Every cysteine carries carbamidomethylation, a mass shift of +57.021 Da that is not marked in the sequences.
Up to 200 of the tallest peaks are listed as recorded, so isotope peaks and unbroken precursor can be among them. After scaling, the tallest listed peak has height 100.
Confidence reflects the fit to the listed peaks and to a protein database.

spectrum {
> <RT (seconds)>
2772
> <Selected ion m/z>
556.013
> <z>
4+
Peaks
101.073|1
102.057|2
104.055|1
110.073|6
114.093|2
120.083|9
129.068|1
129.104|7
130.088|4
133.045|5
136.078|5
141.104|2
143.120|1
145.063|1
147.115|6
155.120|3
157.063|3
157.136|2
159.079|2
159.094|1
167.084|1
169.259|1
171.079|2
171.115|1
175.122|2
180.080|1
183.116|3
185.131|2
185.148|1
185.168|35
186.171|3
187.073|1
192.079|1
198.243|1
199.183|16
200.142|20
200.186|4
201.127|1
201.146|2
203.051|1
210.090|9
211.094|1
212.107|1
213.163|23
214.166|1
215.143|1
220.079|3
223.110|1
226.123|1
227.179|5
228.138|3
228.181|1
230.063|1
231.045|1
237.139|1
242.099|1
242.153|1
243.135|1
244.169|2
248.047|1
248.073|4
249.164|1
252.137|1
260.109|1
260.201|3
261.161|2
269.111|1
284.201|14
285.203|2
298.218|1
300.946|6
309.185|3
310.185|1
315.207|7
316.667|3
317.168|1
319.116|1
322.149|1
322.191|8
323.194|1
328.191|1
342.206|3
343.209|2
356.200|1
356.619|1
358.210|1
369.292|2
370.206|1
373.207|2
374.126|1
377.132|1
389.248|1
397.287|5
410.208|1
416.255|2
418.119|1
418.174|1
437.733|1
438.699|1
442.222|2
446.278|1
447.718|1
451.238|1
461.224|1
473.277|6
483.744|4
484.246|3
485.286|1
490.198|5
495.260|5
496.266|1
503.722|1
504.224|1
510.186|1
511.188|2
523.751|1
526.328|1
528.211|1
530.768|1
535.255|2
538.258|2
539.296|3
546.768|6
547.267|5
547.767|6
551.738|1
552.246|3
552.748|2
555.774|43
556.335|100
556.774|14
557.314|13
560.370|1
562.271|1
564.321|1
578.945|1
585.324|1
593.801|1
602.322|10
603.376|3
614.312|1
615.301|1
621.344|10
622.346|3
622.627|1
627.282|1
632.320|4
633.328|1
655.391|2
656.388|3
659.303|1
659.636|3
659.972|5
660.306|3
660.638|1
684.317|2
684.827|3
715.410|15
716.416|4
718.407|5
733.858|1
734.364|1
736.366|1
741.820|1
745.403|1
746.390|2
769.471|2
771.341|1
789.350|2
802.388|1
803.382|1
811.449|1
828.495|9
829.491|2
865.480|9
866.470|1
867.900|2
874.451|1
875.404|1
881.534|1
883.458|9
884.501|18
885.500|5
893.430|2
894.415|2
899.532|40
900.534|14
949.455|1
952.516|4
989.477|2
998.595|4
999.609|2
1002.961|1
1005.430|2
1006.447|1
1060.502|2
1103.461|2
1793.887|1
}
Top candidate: NIQMMHVGSYADEIHSFNK
Estimated confidence: 0.70
Competing matches: NLQMMHVGSYADEIHSFNK, 0.20
I/L variants: identical fragment masses.
Explained peaks for the leading candidate: 101.07 -> imm. Q; 102.06 -> imm. E; 104.06 -> imm. M; 110.07 -> imm. H; 120.08 -> imm. F; 129.10 -> y1-H2O; 130.09 -> y1-NH3; 136.08 -> imm. Y; 147.12 -> y1; 200.14 -> a2; 201.15 -> a2+i; 228.14 -> b2; 261.16 -> y2; 316.67 -> y5²⁺; 317.17 -> y5²⁺+i; 356.20 -> b3; 373.21 -> y6²⁺; 437.73 -> y7²⁺; 495.26 -> y4; 496.27 -> y4+i; 530.77 -> y9²⁺; 535.26 -> y14³⁺; 578.95 -> y15³⁺; 614.31 -> y5-H2O; 615.30 -> y5-NH3; 622.63 -> y16³⁺; 632.32 -> y5; 633.33 -> y5+i; 684.32 -> y12²⁺; 733.86 -> y13²⁺; 734.36 -> y13²⁺+i; 745.40 -> y6; 802.39 -> y14²⁺; 867.90 -> y15²⁺; 874.45 -> y7; 893.43 -> b8-H2O; 894.42 -> b8-NH3; 989.48 -> y8; 1060.50 -> y9
Likely also present: IVALLEGTPAK (2+, m/z 556.35): 213.16 -> b2; 284.20 -> b3; 315.21 -> y3; 397.29 -> b4; 416.26 -> y4; 473.28 -> y5; 602.32 -> y6; 828.50 -> y8; 899.53 -> y9; 998.60 -> y10

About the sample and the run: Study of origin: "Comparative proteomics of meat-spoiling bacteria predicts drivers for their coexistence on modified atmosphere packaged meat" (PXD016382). Sample details: material: bacterial cells; medium: meat simulation medium; time: exponential growth phase. Protein cleavage by trypsin. Which instrument and fragmentation? Q Exactive HF-X and HCD.